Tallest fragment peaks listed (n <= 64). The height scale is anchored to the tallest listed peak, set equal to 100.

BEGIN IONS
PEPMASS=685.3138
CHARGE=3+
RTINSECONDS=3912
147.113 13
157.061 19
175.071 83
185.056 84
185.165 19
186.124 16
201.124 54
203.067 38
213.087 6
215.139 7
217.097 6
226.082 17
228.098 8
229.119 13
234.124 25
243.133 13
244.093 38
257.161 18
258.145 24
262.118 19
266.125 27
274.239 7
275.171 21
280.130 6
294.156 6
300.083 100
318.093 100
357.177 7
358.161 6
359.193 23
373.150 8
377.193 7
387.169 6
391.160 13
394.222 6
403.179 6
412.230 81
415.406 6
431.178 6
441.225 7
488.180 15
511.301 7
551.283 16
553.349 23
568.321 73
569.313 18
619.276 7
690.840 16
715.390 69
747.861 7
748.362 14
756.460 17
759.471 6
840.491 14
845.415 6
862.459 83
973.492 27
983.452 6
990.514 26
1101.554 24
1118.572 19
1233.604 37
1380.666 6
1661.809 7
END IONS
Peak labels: 147.113: y1, 275.171: y2, 412.230: y3, 511.301: y4, 568.321: y5, 715.390: y6, 862.459: y7, 990.514: y8, 1118.572: y9, 1233.604: y10, 1380.666: y11, 690.840: y11(2+), 747.861: y12(2+), 203.067: b2, 318.093: b3, 431.178: b4, 257.161: y2-H2O, 258.145: y2-NH3, 394.222: y3-H2O, 973.492: y8-NH3, 1101.554: y9-NH3, 185.056: b2-H2O, 300.083: b3-H2O, 175.071: a2, 201.124: DL-CO internal, 215.139: LE-CO internal, 226.082: EN-H2O internal, 229.119: DL internal, 234.124: NF-CO internal, 243.133: LE internal, 244.093: EN internal, 262.118: NF internal, 266.125: HQ internal, 294.156: GVH internal, 357.177: LEN internal, 358.161: DLE internal, 373.150: ENF-H2O internal, 391.160: ENF internal, 441.225: FGVH internal
Candidates, best first:
#1 DSDLENFDQQFFGVHQK [99%]
PTMs: none; Chemical formula: C91H128N24O31; Precursor mass error: +0.9 ppm; Share of listed intensity explained: 81%; Cleavages seen: 15 of 16; Stretches of unproven order: D1-S2

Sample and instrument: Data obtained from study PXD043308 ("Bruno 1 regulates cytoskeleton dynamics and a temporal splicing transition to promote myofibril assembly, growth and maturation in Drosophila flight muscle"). The biological material was derived from Drosophila melanogaster. Recorded for this sample: material: flight muscle. Protease used: trypsin. MS instrument: Q Exactive HF | fragmentation: HCD.